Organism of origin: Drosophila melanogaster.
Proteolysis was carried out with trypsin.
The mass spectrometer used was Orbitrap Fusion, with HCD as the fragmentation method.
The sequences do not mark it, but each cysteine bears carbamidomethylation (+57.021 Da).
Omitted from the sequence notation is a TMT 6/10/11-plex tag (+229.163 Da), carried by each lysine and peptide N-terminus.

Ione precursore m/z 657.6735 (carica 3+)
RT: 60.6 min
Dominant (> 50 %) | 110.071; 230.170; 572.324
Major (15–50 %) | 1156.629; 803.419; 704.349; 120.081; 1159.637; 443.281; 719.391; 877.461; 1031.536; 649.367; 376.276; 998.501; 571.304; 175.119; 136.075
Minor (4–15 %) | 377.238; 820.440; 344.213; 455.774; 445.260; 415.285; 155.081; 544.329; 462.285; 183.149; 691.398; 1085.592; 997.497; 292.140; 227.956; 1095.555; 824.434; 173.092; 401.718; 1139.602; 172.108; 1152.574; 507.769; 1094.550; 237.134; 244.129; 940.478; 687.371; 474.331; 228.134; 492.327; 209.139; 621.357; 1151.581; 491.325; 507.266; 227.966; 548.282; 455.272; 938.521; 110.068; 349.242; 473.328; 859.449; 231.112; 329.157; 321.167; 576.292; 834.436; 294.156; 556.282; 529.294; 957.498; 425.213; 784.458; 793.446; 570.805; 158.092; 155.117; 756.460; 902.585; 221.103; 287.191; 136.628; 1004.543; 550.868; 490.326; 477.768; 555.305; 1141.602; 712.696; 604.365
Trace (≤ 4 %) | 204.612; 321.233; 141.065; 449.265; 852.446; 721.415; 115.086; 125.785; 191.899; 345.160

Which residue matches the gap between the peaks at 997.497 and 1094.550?
A residue mass of 97.053, that of proline (P), matches the observed gap of 97.053.

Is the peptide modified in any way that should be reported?
No, nothing to report.

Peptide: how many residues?
The peptide is 17 residues long.

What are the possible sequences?
GGVEFTGPGHVMNLNGR
Assignment confidence: 99%

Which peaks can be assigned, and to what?
110.071  imm. H
120.081  imm. F
155.081  int GP
158.092  y1-NH3
175.119  y1
209.139  int HV-CO
228.134  int NL
230.170  whole tag
237.134  int HV
287.191  b1
292.140  int PGH
294.156  int GHV
329.157  y3-NH3
344.213  b2
345.160  int VMN
415.285  a3
443.281  b3
544.329  a4
556.282  y5-NH3
572.324  b4
576.292  y11++
691.398  a5
704.349  y6
719.391  b5
803.419  y7
820.440  b6
859.449  b7-H2O
877.461  b7
940.478  y8
997.497  y9
1031.536  b9
1094.550  y10
1095.555  y10 isotope
1151.581  y11